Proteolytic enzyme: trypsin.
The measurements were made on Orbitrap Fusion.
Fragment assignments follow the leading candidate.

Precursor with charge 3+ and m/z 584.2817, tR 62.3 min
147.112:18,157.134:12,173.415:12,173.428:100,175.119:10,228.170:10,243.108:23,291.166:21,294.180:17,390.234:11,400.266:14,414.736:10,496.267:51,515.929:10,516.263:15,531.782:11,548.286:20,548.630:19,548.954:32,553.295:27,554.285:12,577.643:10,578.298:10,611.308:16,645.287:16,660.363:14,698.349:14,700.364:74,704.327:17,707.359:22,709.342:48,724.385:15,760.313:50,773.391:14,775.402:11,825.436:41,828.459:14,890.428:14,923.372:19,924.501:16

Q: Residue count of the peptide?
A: The peptide has 16 residues.

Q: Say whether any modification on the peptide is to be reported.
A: None.

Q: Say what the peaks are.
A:
147.112 y1 +K
291.166 y3 +SG
390.234 y4 +V
553.295 y5 +Y
700.364 y6 +F
828.459 y7 +K
414.736 y7++
496.267 y8++ +Y
704.327 y12++
645.287 b7
760.313 b8 +D
923.372 b9 +Y

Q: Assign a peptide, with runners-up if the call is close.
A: SGAKDADDYKFYVSGK
Estimated confidence: almost certain, 99%

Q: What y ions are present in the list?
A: y1, y3, y4, y5, y6, y7, y8 and y12.

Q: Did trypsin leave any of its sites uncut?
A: Missed sites: 2, after K4 and K10.

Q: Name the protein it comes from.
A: Cell wall-binding repeat protein (CLOSTASPAR_01069, C0CVR6, [Clostridium] asparagiforme), residues 510 to 525.

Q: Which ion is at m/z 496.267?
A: The ion y8++ gives the peak at m/z 496.267; it corresponds to the last 8 residues (YKFYVSGK), charge 2+.